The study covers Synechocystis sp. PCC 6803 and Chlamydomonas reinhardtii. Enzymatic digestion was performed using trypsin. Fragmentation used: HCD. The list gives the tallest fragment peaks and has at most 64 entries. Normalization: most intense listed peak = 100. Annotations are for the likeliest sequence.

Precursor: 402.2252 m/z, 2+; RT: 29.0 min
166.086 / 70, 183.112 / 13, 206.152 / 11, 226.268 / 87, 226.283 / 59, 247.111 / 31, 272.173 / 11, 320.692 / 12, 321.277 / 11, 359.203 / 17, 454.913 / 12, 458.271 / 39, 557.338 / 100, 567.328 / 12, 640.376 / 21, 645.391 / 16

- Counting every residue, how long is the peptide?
  Peptide length = 7 residues.

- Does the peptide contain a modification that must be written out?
  Yes. Present: oxidation on M2.

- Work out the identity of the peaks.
  272.173: y2; 359.203: y3; 458.271: y4; 557.338: y5; 247.111: b2; 640.376: y6-CH4SO; 183.112: b2-CH4SO

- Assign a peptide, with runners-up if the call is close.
  VM[Oxidation]VVSPR [confident]

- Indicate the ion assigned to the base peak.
  The peak at m/z 557.338 is y5: the last 5 residues (VVSPR), charge 1+.

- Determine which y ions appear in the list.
  y2, y3, y4 and y5.

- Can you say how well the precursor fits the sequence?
  Error -1.6 ppm vs. calculated m/z 402.2258.

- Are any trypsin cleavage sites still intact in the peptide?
  No missed sites.